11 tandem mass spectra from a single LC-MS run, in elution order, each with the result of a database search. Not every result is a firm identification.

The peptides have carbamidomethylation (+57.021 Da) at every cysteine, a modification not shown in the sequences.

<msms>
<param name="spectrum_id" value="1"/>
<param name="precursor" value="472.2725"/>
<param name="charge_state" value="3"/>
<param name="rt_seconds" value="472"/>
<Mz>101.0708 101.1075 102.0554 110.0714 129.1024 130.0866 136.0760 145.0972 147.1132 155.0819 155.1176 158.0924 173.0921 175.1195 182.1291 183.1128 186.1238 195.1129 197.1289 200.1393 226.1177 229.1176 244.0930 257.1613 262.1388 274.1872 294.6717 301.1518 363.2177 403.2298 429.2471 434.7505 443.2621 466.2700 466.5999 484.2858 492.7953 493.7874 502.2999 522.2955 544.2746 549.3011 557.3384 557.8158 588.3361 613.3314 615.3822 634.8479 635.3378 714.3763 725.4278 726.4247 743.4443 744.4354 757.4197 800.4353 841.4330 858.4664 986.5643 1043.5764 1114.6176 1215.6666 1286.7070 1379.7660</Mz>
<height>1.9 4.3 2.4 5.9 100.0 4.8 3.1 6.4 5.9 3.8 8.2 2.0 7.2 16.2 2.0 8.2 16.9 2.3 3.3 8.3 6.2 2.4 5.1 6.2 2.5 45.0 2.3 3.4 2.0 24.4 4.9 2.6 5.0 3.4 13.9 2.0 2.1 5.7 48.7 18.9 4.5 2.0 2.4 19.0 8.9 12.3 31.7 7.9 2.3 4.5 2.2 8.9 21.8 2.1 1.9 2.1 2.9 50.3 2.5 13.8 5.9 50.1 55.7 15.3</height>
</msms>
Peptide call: KATAGKDQLVEVR - high
Mods: none
Theoretical neutral mass: 1413.7940 Da
Protein: FACT complex subunit POB3 (SMACR_02295, A0A8S8ZKF7)
Organism: Sordaria macrospora
Measured neutral mass: 1413.796 Da
Fragment matches: 175.1195 y1, 274.1872 y2, 403.2298 y3, 502.2999 y4, 615.3822 y5, 743.4443 y6, 858.4664 y7, 986.5643 y8, 493.7874 y8(2+), 1043.5764 y9, 522.2955 y9(2+), 1114.6176 y10, 557.8158 y10(2+), 1215.6666 y11, 1286.7070 y12, 200.1393 b2, 429.2471 b5, 557.3384 b6, 800.4353 b8, 158.0924 y1-NH3, 257.1613 y2-NH3, 484.2858 y4-H2O, 725.4278 y6-H2O, 726.4247 y6-NH3, 363.2177 y6-H2O(2+), 841.4330 y7-NH3, 549.3011 y10-NH3(2+), 634.8479 y12-H2O(2+), 635.3378 y12-NH3(2+), 182.1291 b2-H2O, 183.1128 b2-NH3, 101.1075 a1, 466.2700 parent-H2O(3+), 466.5999 parent-NH3(3+), 145.0972 int AT-CO, 155.0819 int AT-H2O, 173.0921 int AT, 186.1238 int GK, 229.1176 int VE, 244.0930 int DQ, 301.1518 int GKD, 101.0708 Imm-Q, 102.0554 Imm-E

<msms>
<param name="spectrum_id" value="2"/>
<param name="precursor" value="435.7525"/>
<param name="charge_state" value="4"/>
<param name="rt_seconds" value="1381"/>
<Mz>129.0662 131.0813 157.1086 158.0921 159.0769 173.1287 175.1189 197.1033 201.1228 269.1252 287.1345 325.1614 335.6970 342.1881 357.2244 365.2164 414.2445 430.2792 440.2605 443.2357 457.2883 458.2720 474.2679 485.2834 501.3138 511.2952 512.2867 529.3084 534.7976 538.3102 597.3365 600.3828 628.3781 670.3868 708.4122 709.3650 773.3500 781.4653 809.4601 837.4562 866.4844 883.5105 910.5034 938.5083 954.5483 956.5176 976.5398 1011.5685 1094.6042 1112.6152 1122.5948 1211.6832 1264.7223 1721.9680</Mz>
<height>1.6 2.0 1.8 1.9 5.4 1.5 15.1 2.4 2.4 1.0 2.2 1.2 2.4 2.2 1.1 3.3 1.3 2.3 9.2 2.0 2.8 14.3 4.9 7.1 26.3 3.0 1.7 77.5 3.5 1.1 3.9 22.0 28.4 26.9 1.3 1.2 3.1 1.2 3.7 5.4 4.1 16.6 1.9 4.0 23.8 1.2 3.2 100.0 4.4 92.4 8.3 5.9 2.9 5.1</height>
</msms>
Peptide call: RLSTAVTGAGRPVGLER - high
Mods: none
Theoretical neutral mass: 1738.9802 Da
Protein: Trehalose-6-phosphate phosphatase (SMACR_07606, A0A8S9A197)
Organism: Sordaria macrospora
Measured neutral mass: 1738.981 Da
Fragment matches: 175.1189 y1, 474.2679 y4, 670.3868 y6, 335.6970 y6(2+), 883.5105 y8, 954.5483 y9, 1011.5685 y10, 1112.6152 y11, 1211.6832 y12, 357.2244 b3, 458.2720 b4, 529.3084 b5, 628.3781 b6, 365.2164 b7(2+), 157.1086 y1-H2O, 158.0921 y1-NH3, 287.1345 y2-NH3, 809.4601 y7-NH3, 866.4844 y8-NH3, 1094.6042 y11-H2O, 597.3365 y12-H2O(2+), 1264.7223 y13-H2O, 440.2605 b4-H2O, 511.2952 b5-H2O, 512.2867 b5-NH3, 430.2792 a4, 501.3138 a5, 600.3828 a6, 129.0662 int GA, 131.0813 int TG-CO, 159.0769 int TG, 173.1287 int LS-CO, 201.1228 int LS, 342.1881 int GAGR

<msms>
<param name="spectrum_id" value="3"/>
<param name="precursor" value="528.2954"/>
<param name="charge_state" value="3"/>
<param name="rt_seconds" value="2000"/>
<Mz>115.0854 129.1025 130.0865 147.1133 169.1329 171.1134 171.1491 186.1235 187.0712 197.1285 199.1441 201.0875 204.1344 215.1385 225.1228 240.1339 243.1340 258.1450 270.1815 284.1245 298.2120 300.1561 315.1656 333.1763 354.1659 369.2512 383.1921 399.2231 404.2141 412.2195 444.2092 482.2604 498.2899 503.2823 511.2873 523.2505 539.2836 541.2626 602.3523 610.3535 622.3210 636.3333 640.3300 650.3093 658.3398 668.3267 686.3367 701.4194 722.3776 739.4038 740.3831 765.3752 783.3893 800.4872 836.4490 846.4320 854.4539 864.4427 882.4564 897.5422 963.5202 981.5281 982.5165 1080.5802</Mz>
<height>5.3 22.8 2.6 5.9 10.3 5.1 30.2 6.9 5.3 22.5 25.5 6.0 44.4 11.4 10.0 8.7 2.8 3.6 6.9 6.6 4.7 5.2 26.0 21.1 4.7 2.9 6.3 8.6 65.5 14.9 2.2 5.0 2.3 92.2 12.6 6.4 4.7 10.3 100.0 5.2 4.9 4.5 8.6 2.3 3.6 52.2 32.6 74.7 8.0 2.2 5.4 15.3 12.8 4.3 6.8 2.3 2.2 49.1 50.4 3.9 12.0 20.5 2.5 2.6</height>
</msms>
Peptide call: ELEKGEPVVVVAEGK - high
Mods: none
Theoretical neutral mass: 1581.8614 Da
Protein: Translation machinery-associated protein 20 (SMACR_03761, A0A8S8ZH57)
Organism: Sordaria macrospora
Measured neutral mass: 1581.864 Da
Fragment matches: 147.1133 y1, 204.1344 y2, 333.1763 y3, 404.2141 y4, 503.2823 y5, 602.3523 y6, 701.4194 y7, 800.4872 y8, 897.5422 y9, 243.1340 b2, 686.3367 b6, 783.3893 b7, 882.4564 b8, 981.5281 b9, 129.1025 y1-H2O, 130.0865 y1-NH3, 186.1235 y2-H2O, 315.1656 y3-H2O, 225.1228 b2-H2O, 354.1659 b3-H2O, 482.2604 b4-H2O, 539.2836 b5-H2O, 668.3267 b6-H2O, 765.3752 b7-H2O, 383.1921 b7-H2O(2+), 864.4427 b8-H2O, 963.5202 b9-H2O, 215.1385 a2, 658.3398 a6, 169.1329 int PV-CO, 171.1134 int VA, 171.1491 int VV-CO, 187.0712 int GE, 197.1285 int PV, 199.1441 int VV, 201.0875 int AE, 240.1339 int EK-H2O, 258.1450 int EK, 270.1815 int VVA, 284.1245 int GEP, 298.2120 int VVV, 300.1561 int VAE, 369.2512 int VVVA, 399.2231 int VVAE, 412.2195 int KGEP, 444.2092 int EKGE

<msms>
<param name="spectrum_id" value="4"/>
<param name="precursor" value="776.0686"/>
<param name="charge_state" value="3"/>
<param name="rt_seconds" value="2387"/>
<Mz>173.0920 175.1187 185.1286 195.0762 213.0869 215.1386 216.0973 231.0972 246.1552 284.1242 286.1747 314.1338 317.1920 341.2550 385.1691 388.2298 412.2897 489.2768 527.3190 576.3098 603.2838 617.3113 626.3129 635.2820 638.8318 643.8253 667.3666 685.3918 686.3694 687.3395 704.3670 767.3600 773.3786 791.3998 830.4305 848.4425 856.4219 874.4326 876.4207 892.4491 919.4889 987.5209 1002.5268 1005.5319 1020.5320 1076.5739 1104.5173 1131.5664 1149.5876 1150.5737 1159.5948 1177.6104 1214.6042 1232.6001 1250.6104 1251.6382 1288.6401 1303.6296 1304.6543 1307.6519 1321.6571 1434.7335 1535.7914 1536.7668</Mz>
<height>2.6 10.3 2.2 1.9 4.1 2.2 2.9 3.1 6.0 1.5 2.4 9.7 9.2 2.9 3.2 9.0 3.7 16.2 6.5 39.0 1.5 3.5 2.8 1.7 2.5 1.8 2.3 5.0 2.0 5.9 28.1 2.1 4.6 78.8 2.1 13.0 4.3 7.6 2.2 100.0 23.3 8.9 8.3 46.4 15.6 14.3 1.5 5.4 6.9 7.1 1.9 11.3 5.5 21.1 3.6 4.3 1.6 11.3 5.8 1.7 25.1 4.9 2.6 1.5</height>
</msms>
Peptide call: KVLADGTYATETALTSQSTAAAR - high
Mods: none
Theoretical neutral mass: 2325.1812 Da
Protein: Coatomer subunit beta (SMACR_07343, A0A8S8ZH61)
Organism: Sordaria macrospora
Measured neutral mass: 2325.184 Da
Fragment matches: 175.1187 y1, 246.1552 y2, 317.1920 y3, 388.2298 y4, 489.2768 y5, 576.3098 y6, 704.3670 y7, 791.3998 y8, 892.4491 y9, 1005.5319 y10, 1076.5739 y11, 1177.6104 y12, 341.2550 b3, 412.2897 b4, 527.3190 b5, 685.3918 b7, 848.4425 b8, 919.4889 b9, 1020.5320 b10, 1149.5876 b11, 1250.6104 b12, 1321.6571 b13, 1434.7335 b14, 1535.7914 b15, 687.3395 y7-NH3, 773.3786 y8-H2O, 874.4326 y9-H2O, 987.5209 y10-H2O, 1159.5948 y12-H2O, 1288.6401 y13-H2O, 667.3666 b7-H2O, 830.4305 b8-H2O, 1002.5268 b10-H2O, 1131.5664 b11-H2O, 1232.6001 b12-H2O, 617.3113 b12-NH3(2+), 173.0920 int AT, 185.1286 int LA, 213.0869 int TE-H2O, 215.1386 int LT, 216.0973 int SQ, 231.0972 int TE, 286.1747 int TAL

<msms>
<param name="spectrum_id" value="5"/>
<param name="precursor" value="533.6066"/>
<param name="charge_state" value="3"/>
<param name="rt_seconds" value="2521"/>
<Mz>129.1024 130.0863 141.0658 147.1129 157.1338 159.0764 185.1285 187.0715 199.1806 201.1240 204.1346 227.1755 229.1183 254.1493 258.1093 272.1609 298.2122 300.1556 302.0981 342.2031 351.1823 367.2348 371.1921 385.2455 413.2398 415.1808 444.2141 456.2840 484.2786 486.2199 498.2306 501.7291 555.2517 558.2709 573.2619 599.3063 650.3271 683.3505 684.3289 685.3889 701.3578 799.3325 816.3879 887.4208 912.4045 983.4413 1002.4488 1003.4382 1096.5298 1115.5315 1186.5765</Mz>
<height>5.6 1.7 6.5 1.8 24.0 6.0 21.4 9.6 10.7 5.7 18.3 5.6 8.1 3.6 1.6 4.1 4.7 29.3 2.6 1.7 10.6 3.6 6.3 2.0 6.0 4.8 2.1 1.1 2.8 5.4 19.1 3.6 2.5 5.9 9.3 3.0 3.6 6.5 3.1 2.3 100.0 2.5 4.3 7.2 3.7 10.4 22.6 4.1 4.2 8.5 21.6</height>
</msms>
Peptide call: ADIIALDADPREDGK - high
Mods: none
Theoretical neutral mass: 1597.7948 Da
Protein: Amidohydrolase-related domain-containing protein (SMACR_05765, A0A8S8ZPP5)
Organism: Sordaria macrospora
Measured neutral mass: 1597.798 Da
Fragment matches: 147.1129 y1, 204.1346 y2, 701.3578 y6, 351.1823 y6(2+), 816.3879 y7, 887.4208 y8, 444.2141 y8(2+), 1002.4488 y9, 501.7291 y9(2+), 1115.5315 y10, 558.2709 y10(2+), 1186.5765 y11, 650.3271 y12(2+), 187.0715 b2, 300.1556 b3, 413.2398 b4, 484.2786 b5, 129.1024 y1-H2O, 130.0863 y1-NH3, 683.3505 y6-H2O, 684.3289 y6-NH3, 159.0764 a2, 272.1609 a3, 385.2455 a4, 456.2840 a5, 157.1338 int IA-CO, 185.1285 int IA, 199.1806 int II-CO, 201.1240 int DI-CO, 227.1755 int II, 229.1183 int DI, 298.2122 int IIA, 302.0981 int DAD, 342.2031 int DII, 371.1921 int ALDA, 415.1808 int LDAD, 498.2306 int DPRE, 555.2517 int PREDG

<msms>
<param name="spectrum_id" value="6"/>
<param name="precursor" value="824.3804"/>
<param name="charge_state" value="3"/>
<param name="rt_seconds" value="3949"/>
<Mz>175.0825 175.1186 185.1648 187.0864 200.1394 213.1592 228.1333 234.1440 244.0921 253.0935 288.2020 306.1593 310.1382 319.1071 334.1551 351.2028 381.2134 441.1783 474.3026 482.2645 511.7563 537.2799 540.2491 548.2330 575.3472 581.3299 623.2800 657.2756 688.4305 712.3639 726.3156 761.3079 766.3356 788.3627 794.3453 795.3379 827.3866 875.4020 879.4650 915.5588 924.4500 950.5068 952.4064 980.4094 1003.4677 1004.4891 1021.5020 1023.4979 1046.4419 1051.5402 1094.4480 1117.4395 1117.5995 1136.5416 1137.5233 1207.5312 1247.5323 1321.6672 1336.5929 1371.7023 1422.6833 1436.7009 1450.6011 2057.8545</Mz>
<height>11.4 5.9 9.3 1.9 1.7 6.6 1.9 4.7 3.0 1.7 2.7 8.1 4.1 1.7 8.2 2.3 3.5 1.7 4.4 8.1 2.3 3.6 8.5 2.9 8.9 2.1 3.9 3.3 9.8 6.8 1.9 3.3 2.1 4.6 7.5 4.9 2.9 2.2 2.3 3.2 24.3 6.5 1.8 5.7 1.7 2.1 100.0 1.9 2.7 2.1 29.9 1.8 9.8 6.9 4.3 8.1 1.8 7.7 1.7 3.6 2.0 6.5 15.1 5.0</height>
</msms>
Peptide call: FWAHDHWNLQDPPDMVTFSK - high
Mods: none
Theoretical neutral mass: 2470.1165 Da
Protein: 4-aminobutyrate aminotransferase (SMACR_01953, A0A8S8ZN27)
Organism: Sordaria macrospora
Measured neutral mass: 2470.119 Da
Fragment matches: 234.1440 y2, 381.2134 y3, 482.2645 y4, 581.3299 y5, 712.3639 y6, 827.3866 y7, 924.4500 y8, 1021.5020 y9, 1136.5416 y10, 334.1551 b2, 657.2756 b5, 794.3453 b6, 980.4094 b7, 1094.4480 b8, 1207.5312 b9, 1450.6011 b11, 1004.4891 y9-NH3, 306.1593 a2, 766.3356 a6, 200.1394 int NL-CO, 228.1333 int NL, 244.0921 int QD, 253.0935 int HD, 310.1382 int DPP, 441.1783 int PPDM, 540.2491 int PPDMV

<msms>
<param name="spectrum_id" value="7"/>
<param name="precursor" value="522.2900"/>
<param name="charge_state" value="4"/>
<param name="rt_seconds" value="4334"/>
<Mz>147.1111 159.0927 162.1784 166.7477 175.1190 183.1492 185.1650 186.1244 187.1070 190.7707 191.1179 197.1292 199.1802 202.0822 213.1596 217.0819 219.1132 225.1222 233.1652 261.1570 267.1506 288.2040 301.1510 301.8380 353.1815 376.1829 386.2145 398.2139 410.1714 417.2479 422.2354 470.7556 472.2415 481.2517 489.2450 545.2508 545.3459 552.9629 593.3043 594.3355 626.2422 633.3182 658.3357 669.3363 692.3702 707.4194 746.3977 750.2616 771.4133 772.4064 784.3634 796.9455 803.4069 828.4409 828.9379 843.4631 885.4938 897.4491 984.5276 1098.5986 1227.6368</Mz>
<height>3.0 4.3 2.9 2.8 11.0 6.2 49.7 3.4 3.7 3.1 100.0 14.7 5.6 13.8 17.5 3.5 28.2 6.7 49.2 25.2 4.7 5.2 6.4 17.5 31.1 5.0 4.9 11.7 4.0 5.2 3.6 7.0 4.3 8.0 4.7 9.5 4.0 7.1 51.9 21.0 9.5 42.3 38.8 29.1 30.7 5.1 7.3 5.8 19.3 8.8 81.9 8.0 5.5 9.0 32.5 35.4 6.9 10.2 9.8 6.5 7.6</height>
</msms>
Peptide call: AFLVSNVKDVELLLM[Oxidation]HNK - high
Mods: oxidation on M15
Theoretical neutral mass: 2085.1292 Da
Protein: 60S ribosomal protein L32 (SMACR_01898, A0A8S9A0Z9)
Organism: Sordaria macrospora
Measured neutral mass: 2085.131 Da
Fragment matches: 147.1111 y1, 261.1570 y2, 398.2139 y3, 545.2508 y4, 658.3357 y5, 771.4133 y6, 386.2145 y6(2+), 1227.6368 y10, 828.4409 y14(2+), 219.1132 b2, 481.2517 y4-CH4SO, 594.3355 y5-CH4SO, 707.4194 y6-CH4SO, 593.3043 b11-NH3(2+), 191.1179 a2, 301.1510 int VSN, 472.2415 int KDVE

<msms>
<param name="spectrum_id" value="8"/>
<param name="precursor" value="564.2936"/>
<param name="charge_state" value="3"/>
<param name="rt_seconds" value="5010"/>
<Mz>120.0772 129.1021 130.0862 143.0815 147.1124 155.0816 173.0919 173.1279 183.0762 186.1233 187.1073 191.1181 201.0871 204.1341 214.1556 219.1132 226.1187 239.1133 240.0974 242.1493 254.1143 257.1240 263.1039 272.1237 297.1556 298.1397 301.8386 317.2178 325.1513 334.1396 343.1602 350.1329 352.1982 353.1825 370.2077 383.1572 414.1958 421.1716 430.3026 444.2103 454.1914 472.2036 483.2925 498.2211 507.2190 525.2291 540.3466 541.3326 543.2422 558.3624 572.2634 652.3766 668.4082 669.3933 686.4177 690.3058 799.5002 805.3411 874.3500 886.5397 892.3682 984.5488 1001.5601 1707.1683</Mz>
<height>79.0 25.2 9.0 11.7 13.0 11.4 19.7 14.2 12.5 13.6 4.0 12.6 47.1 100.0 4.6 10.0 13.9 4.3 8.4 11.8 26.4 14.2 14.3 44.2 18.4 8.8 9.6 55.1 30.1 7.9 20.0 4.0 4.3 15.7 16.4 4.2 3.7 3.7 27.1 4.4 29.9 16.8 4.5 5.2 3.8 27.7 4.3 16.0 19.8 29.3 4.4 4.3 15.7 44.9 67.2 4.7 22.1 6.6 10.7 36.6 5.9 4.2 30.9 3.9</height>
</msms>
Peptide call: EAAAEAFDSLQQILGK - high
Mods: none
Theoretical neutral mass: 1689.8574 Da
Protein: eIF-2-alpha kinase activator GCN1 (SMACR_07644, A0A8S8ZWV6)
Organism: Sordaria macrospora
Measured neutral mass: 1689.859 Da
Fragment matches: 147.1124 y1, 204.1341 y2, 317.2178 y3, 430.3026 y4, 558.3624 y5, 686.4177 y6, 799.5002 y7, 886.5397 y8, 1001.5601 y9, 201.0871 b2, 272.1237 b3, 343.1602 b4, 472.2036 b5, 543.2422 b6, 690.3058 b7, 805.3411 b8, 892.3682 b9, 129.1021 y1-H2O, 130.0862 y1-NH3, 186.1233 y2-H2O, 187.1073 y2-NH3, 541.3326 y5-NH3, 669.3933 y6-NH3, 183.0762 b2-H2O, 254.1143 b3-H2O, 325.1513 b4-H2O, 454.1914 b5-H2O, 525.2291 b6-H2O, 874.3500 b9-H2O, 173.0919 a2, 444.2103 a5, 143.0815 int AA, 191.1181 int AF-CO, 214.1556 int LQ-CO, 219.1132 int AF, 242.1493 int LQ, 257.1240 int QQ, 263.1039 int FD, 334.1396 int AFD, 350.1329 int FDS, 370.2077 int LQQ, 421.1716 int AFDS, 483.2925 int LQQI

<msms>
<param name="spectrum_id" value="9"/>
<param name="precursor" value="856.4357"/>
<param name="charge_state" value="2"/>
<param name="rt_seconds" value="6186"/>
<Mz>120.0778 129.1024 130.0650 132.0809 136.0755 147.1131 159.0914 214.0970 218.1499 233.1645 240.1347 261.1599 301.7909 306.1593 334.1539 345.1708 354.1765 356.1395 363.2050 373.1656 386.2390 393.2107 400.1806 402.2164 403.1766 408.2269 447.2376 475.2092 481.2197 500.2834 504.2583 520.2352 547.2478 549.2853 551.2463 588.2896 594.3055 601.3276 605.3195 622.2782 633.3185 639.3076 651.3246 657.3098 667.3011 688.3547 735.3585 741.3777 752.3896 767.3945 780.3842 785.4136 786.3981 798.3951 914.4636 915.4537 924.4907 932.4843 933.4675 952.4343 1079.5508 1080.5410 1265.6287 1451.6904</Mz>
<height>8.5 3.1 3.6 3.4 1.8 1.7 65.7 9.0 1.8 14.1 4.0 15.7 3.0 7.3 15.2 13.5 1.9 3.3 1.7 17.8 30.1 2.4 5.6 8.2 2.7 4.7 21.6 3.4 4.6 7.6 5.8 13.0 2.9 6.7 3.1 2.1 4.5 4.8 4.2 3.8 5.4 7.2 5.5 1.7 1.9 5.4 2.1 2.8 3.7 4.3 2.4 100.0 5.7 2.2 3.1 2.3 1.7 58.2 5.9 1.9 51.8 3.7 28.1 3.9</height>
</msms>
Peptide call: LFWWFFPSTNPAAK - high
Mods: none
Theoretical neutral mass: 1710.8558 Da
Protein: Carboxypeptidase (SMACR_06613, A0A8S8ZLP6)
Organism: Sordaria macrospora
Measured neutral mass: 1710.857 Da
Fragment matches: 147.1131 y1, 218.1499 y2, 386.2390 y4, 500.2834 y5, 601.3276 y6, 688.3547 y7, 785.4136 y8, 393.2107 y8(2+), 932.4843 y9, 1079.5508 y10, 1265.6287 y11, 261.1599 b2, 447.2376 b3, 633.3185 b4, 780.3842 b5, 129.1024 y1-H2O, 767.3945 y8-H2O, 914.4636 y9-H2O, 915.4537 y9-NH3, 233.1645 a2, 605.3195 a4, 752.3896 a5, 240.1347 int PAA, 306.1593 int FW-CO, 334.1539 int FW, 345.1708 int WW-CO, 354.1765 int NPAA, 373.1656 int WW, 400.1806 int PSTN, 481.2197 int WFF, 520.2352 int FWW, 667.3011 int FWWF, 159.0914 Imm-W

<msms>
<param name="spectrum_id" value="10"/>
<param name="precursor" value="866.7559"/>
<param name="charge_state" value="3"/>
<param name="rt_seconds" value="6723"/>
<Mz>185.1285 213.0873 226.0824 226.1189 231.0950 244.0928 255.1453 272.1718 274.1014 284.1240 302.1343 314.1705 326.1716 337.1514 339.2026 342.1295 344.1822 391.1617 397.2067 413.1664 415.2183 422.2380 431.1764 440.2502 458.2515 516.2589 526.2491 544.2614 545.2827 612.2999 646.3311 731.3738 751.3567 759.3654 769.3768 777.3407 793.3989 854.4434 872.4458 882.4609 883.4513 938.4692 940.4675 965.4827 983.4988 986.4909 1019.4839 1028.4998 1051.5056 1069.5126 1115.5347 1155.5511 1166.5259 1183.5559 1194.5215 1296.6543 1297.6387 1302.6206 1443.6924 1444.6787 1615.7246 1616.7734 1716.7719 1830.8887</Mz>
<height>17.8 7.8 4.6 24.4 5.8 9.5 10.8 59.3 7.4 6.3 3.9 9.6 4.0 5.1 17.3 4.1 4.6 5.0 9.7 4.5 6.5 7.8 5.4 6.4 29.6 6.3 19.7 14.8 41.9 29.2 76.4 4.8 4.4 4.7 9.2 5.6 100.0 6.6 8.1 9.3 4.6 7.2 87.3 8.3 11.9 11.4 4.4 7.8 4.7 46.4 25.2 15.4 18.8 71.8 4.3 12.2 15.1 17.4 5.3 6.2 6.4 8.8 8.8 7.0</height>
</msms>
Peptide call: LAETEPQLTGDFLNEFFTSWPR - high
Mods: none
Theoretical neutral mass: 2597.2438 Da
Protein: Ras-GAP domain-containing protein (SMACR_02368, A0A8S8ZSU8)
Organism: Sordaria macrospora
Measured neutral mass: 2597.246 Da
Fragment matches: 272.1718 y2, 458.2515 y3, 545.2827 y4, 646.3311 y5, 793.3989 y6, 397.2067 y6(2+), 940.4675 y7, 1069.5126 y8, 1183.5559 y9, 1443.6924 y11, 185.1285 b2, 314.1705 b3, 415.2183 b4, 544.2614 b5, 769.3768 b7, 882.4609 b8, 983.4988 b9, 1155.5511 b11, 1302.6206 b12, 255.1453 y2-NH3, 1051.5056 y8-H2O, 1166.5259 y9-NH3, 1019.4839 y17-NH3(2+), 526.2491 b5-H2O, 751.3567 b7-H2O, 226.0824 int NE-H2O, 226.1189 int PQ, 244.0928 int NE, 274.1014 int TGD, 284.1240 int AET-H2O, 302.1343 int AET, 339.2026 int PQL, 391.1617 int NEF, 431.1764 int AETE, 440.2502 int PQLT, 612.2999 int PQLTGD

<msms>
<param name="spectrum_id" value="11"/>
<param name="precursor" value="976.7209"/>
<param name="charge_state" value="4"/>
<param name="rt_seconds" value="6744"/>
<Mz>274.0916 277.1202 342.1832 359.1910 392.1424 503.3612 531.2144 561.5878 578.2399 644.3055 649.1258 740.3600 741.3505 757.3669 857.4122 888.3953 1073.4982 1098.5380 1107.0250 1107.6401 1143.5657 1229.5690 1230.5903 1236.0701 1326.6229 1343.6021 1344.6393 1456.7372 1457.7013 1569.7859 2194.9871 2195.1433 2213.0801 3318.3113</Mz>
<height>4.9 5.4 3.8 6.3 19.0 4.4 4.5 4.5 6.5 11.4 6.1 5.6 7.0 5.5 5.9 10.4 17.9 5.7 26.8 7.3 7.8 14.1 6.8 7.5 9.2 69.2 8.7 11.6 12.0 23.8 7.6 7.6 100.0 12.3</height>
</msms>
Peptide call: SVFEDWPLMLESGEAPSMTNILINGVGQFGSHTPDK - low
Measured neutral mass: 3902.854 Da
Fragment matches: 359.1910 y3, 741.3505 y7, 1073.4982 y10, 1229.5690 y12, 1343.6021 y13, 1456.7372 y14, 1569.7859 y15, 2213.0801 y21, 1107.0250 y21(2+), 578.2399 b5, 1326.6229 y13-NH3, 1098.5380 y21-NH3(2+), 342.1832 int PLM, 392.1424 int FED, 644.3055 int PSMTNI

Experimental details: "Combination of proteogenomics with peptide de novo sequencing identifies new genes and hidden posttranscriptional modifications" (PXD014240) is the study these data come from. The sample derives from Sordaria macrospora. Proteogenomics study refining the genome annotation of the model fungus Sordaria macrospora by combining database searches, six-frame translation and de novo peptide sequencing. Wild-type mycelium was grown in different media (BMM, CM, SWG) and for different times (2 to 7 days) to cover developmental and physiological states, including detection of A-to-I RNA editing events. Conditions of this sample: strain: R19027 (wild type); genotype: wild type; genome: PRJNA391581; material: mycelium; time: 7 days; medium: BMM liquid medium; method: trypsin digestion, pH 8. The digesting enzyme was trypsin.